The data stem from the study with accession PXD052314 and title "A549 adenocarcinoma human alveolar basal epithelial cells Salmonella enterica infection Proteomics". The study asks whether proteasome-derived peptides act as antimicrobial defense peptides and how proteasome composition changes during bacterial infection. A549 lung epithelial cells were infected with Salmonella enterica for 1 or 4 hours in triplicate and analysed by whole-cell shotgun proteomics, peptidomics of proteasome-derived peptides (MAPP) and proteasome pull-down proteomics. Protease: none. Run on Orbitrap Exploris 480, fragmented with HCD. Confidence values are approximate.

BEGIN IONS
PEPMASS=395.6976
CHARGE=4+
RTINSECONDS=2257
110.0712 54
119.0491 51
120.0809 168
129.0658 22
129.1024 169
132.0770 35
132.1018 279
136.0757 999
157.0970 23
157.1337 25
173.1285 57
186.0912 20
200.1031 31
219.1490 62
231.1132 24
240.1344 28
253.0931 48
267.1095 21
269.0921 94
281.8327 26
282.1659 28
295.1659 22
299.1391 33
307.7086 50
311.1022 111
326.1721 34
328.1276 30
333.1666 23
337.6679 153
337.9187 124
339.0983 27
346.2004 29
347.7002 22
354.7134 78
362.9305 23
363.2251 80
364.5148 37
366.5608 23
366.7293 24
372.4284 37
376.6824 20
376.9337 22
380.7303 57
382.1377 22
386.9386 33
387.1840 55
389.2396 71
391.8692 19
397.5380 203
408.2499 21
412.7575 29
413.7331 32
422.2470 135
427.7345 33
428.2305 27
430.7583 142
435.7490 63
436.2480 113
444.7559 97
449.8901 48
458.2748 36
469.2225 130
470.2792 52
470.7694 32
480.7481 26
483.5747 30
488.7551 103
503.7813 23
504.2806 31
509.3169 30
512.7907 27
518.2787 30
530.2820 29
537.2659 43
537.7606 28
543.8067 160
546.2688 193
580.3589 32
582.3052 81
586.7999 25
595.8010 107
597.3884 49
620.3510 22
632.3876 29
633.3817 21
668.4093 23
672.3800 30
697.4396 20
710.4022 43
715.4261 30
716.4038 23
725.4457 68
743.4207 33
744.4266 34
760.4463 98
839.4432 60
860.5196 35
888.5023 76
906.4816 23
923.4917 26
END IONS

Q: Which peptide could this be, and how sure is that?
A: NQFVDHEKIYRM (prob. 99%)

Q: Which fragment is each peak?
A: 469.2225 [y3], 582.3052 [y4], 710.4022 [y5], 839.4432 [y6], 488.7551 [y7++], 326.1721 [y7+++], 546.2688 [y8++], 364.5148 [y8+++], 595.8010 [y9++], 397.5380 [y9+++], 537.2659 [y8-H2O++], 537.7606 [y8-NH3++], 586.7999 [y9-H2O++], 382.1377 [int DHE], 110.0712 [H immonium], 120.0809 [F immonium], 136.0757 [Y immonium]